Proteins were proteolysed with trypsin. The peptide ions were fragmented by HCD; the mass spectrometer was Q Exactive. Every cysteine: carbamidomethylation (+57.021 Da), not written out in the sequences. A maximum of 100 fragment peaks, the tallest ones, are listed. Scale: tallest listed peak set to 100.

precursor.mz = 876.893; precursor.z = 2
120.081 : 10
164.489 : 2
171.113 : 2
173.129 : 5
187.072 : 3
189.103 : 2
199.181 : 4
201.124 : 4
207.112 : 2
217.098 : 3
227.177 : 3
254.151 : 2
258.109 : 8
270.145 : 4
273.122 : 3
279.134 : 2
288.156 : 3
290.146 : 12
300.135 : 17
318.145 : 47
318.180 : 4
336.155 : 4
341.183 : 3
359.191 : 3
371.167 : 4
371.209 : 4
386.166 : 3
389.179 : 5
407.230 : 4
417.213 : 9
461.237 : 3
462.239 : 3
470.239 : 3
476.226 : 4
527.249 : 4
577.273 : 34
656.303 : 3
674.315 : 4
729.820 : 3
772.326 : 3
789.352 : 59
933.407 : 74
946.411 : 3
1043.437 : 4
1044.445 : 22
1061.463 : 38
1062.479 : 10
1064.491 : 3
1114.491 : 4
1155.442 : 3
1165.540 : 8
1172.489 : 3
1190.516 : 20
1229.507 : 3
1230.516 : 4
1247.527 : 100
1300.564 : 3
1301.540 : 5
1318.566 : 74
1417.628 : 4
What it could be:
#1 FSTVAGEQGSPDTWRD (secure)
Molecular formula: C75H109N21O28
Intensity explained: 80%
Bond coverage: 10 of 15
Observed mass: 1751.771 Da
Peak identities: {"imm. F": 120.081, "VA internal": 171.113, "TV-CO internal": 173.129, "GE internal": 187.072, "TV internal": 201.124, "a2": 207.112, "b2-H2O": 217.098, "EQ internal": 258.109, "STV-H2O internal": 270.145, "y2-NH3": 273.122, "STV internal": 288.156, "y2": 290.146, "b3-H2O": 318.145, "b3": 336.155, "STVA internal": 359.191, "AGEQ internal": 386.166, "b4-H2O": 417.213, "y3": 476.226, "y4": 577.273, "b7-H2O": 674.315, "y6-NH3": 772.326, "y6": 789.352, "y8": 933.407, "y9": 1061.463, "y10-H2O": 1172.489, "y10": 1190.516, "y11": 1247.527, "y12-H2O": 1300.564, "y12-NH3": 1301.540, "y12": 1318.566, "y13": 1417.628}